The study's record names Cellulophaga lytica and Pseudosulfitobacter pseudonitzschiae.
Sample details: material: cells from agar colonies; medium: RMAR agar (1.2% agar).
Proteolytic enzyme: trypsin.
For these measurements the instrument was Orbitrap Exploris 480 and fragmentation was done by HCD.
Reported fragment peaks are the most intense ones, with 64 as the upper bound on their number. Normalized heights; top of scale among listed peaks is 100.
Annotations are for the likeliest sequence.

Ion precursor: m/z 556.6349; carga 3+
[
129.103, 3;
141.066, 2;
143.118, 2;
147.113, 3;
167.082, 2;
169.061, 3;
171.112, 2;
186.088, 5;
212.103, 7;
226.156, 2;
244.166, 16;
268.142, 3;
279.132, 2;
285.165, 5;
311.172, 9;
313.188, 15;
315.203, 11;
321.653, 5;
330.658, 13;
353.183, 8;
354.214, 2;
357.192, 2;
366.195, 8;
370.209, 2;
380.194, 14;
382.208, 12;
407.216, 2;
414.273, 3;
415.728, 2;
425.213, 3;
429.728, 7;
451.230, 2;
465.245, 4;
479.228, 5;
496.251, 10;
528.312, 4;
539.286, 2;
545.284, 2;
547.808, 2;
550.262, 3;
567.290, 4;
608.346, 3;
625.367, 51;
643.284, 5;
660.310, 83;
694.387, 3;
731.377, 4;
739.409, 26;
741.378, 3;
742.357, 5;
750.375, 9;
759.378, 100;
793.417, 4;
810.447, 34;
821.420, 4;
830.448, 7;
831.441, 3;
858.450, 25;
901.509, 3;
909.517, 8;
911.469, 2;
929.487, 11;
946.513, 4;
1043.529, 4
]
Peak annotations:
y1 +K 147.113
y2 +P 244.166
y3 +A 315.203
y4 +V 414.273
y5 +N 528.312
y6 +P 625.367
y6^2 313.188
y7 +N 739.409
y7^2 370.209
y8 +A 810.447
y9 +V 909.517
b2 +QR 285.165
b4 +PY 545.284
b5 +D 660.310
b5^2 330.658
b6 +V 759.378
b6^2 380.194
b7 +V 858.450
b7^2 429.728
b8 +A 929.487
b8^2 465.245
b9 +N 1043.529
y1-H2O 129.103
y2-H2O 226.156
y6-NH3 608.346
y8-NH3 793.417
b2-NH3 268.142
b5-NH3 643.284
b5-H2O^2 321.653
b6-NH3 742.357
b8-H2O 911.469
a7 830.448
VA-CO internal 143.118
VA internal 171.112
AN internal 186.088
NP internal 212.103
PNV internal 311.172
VANP internal 382.208
NPNV internal 425.213
Best candidate: QRPYDVVANPNVAPK
Match confidence: high, 99%
Next best: n/a
Theoretical neutral mass: 1666.8791 Da
Backbone bonds with an ion: 12 of 14
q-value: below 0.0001